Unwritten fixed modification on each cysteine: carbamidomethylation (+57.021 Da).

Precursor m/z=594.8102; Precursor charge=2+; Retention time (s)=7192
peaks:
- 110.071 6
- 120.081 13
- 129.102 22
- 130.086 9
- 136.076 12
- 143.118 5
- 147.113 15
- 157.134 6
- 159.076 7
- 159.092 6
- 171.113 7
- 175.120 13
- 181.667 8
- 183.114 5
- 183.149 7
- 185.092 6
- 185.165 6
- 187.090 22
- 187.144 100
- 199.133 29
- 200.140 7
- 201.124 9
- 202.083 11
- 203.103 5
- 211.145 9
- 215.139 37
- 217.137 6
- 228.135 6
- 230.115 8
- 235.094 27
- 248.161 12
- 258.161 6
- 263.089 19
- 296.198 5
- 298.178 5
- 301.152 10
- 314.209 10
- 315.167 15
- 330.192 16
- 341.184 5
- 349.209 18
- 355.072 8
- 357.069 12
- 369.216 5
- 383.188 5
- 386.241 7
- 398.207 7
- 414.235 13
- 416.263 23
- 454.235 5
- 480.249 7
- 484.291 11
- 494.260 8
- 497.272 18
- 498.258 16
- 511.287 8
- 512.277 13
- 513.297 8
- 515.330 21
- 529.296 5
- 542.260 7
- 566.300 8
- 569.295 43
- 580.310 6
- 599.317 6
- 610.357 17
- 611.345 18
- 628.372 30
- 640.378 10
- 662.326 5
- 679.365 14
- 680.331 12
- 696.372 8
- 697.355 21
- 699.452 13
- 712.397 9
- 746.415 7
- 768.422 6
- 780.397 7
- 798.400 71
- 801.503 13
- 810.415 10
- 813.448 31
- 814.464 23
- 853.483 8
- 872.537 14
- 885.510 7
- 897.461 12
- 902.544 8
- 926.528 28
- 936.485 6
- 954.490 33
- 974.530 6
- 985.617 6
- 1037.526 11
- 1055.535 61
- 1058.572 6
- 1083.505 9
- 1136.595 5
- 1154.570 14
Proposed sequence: MMITLDHVTK
Conf.: probable, 90%
Lower-ranked matches: none
Theoretical neutral mass: 1187.6043 Da
Share of listed intensity explained: 14%
Source protein: Cell division ATP-binding protein FtsE (ftsE, O05779)
Location: 1-10
Neutral mass: 1187.606 Da
Residues whose order the peaks leave open: H7-V8
Labelled peaks:
813.448: y_7
926.528: y_8
235.094: a_2
129.102: y_1-18
263.089: b_2
147.113: y_1
248.161: y_2
484.291: y_4
130.086: y_1-17
712.397: y_6
599.317: y_5
110.071: Imm-H
529.296: y_9^2

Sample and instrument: Biological source: Mycobacterium tuberculosis H37Rv. Digest: trypsin. The spectra were recorded on Orbitrap Eclipse.